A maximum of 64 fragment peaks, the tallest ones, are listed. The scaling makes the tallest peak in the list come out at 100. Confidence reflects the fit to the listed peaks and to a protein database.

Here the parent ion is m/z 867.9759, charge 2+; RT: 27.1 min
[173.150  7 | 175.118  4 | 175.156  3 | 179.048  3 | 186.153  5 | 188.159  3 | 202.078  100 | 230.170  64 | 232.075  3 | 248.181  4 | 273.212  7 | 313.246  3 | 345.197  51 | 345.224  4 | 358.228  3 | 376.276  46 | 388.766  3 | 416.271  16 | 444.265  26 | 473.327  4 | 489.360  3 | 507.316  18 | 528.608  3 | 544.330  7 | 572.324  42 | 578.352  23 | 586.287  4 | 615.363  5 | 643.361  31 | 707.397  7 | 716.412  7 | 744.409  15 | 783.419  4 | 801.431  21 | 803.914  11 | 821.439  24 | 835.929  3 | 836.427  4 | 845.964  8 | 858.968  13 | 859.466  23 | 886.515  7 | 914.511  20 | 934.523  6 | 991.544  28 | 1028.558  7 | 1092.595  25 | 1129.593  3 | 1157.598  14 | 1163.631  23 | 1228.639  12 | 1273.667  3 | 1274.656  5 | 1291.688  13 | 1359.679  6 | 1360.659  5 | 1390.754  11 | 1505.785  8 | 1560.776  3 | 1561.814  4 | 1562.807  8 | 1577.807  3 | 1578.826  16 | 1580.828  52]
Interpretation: [TMT6plex]-DVQATGINEAMK[TMT6plex], 99%
Mods: a TMT 6/10/11-plex tag on the N-terminus and a TMT 6/10/11-plex tag on K12
Elemental formula: C68[13C]8H129N17[15N]2O24S
Cleavages seen: 11 of 11
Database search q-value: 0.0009
Protein match: NADP-dependent malic enzyme (EU348_20275, A0A411DSP2)
Protein positions: 338-349
Measured neutral mass: 1733.937 Da
Order not fixed by the main ion series: none
Marked peaks: 376.276 = y1 +K[TMT6plex]; 507.316 = y2 +M; 578.352 = y3 +A; 707.397 = y4 +E; 821.439 = y5 +N; 934.523 = y6 +I; 991.544 = y7 +G; 1092.595 = y8 +T; 1163.631 = y9 +A; 1291.688 = y10 +Q; 1390.754 = y11 +V; 345.197 = b1 +[TMT6plex]-D; 444.265 = b2 +V; 572.324 = b3 +Q; 643.361 = b4 +A; 744.409 = b5 +T; 801.431 = b6 +G; 914.511 = b7 +I; 1028.558 = b8 +N; 1157.598 = b9 +E; 1228.639 = b10 +A; 1359.679 = b11 +M; 1273.667 = y10-H2O; 1274.656 = y10-NH3; 783.419 = b6-H2O; 416.271 = a2; 544.330 = a3; 615.363 = a4; 716.412 = a5; 886.515 = a7; 858.968 = parent-H2O(2+); 859.466 = parent-NH3(2+); 230.170 = cleaved tag

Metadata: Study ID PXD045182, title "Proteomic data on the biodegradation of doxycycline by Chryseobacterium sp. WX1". Species sampled: Chryseobacterium sp. P567. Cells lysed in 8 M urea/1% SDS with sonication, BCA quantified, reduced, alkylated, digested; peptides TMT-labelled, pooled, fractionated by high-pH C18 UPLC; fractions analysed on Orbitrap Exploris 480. Sample details: strain: WX1; material: cells; time: 24 h; medium: doxycycline degradation medium. Proteolysis was carried out with trypsin. Data were collected with HCD fragmentation on Orbitrap Exploris 480.